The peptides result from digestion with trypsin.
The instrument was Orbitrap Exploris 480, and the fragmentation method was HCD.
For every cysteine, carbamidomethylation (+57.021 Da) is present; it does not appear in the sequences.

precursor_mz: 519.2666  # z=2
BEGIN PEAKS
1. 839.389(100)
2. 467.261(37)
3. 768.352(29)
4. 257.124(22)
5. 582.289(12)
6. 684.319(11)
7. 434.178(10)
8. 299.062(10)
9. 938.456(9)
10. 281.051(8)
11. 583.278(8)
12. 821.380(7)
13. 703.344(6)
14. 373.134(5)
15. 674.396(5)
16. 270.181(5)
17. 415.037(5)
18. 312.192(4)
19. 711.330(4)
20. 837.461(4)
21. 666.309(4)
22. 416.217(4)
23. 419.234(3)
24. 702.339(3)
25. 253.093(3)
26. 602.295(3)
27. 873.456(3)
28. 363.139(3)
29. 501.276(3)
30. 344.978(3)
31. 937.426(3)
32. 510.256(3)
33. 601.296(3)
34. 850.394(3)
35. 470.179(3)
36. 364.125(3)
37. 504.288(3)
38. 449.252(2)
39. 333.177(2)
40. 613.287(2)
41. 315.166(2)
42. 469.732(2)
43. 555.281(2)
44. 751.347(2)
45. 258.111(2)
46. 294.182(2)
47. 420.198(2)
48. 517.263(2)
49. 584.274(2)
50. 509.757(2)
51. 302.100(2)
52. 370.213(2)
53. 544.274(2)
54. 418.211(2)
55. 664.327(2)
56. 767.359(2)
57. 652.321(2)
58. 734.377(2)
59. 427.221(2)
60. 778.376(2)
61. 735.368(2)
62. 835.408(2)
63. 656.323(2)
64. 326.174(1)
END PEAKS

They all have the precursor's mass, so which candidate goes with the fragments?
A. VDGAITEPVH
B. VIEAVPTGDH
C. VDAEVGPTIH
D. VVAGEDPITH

The answer is D. The counts of b and y ions that match are 3 for A, 2 for B, 4 for C and 10 for D.

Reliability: 0.99
Fragment matches: y2 257.124, b3 270.181, internal PIT-H2O 294.182, internal GED 302.100, internal PIT 312.192, internal AGED 373.134, y8++ 420.198, internal DPIT 427.221, y4-H2O 449.252, y4 467.261, y9++ 469.732, precursor-H2O++ 510.256, y5 582.289, y6 711.330, y7 768.352, y8-H2O 821.380, y8 839.389, y9 938.456